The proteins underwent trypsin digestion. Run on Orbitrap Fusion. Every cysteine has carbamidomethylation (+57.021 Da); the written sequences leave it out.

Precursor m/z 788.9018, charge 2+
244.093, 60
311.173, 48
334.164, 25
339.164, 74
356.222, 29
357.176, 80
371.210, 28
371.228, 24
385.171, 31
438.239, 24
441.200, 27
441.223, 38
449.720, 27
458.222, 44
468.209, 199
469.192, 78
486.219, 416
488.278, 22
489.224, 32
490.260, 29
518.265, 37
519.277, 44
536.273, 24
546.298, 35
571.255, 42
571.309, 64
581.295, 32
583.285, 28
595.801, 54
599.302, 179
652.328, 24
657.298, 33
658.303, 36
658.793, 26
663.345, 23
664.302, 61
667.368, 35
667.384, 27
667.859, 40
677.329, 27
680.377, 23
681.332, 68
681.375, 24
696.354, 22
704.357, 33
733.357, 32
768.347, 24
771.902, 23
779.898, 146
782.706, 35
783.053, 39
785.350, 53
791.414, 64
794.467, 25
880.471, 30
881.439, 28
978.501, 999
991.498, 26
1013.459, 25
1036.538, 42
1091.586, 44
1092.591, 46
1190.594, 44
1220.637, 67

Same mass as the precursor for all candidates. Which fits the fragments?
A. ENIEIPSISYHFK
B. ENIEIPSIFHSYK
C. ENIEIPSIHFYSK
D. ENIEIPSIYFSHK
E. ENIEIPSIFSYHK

Option D, ENIEIPSIYFSHK.

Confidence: secure, 99%
Labelled peaks: 244.093 b2+; 339.164 b3-H2O+; 357.176 b3+; 371.210 y3+; 441.223 y7++; 458.222 a4+; 468.209 b4-H2O+; 469.192 b4-NH3+; 486.219 b4+; 518.265 y4+; 546.298 y9++; 571.309 a5+; 581.295 b5-H2O+; 599.302 b5+; 664.302 y5-NH3+; 667.368 y11++; 681.332 y5+; 696.354 b6+; 779.898 parent-H2O++; 881.439 y7+; 978.501 y8+; 1091.586 y9+; 1092.591 y9+ isotope; 1220.637 y10+
Probably co-isolated: KFQYLINEWGADLQSEHER, charge 3, m/z 788.38; its peaks: 657.298 y5+; 680.377 b5+; 785.350 y6+; 1013.459 y8+; 1036.538 b8+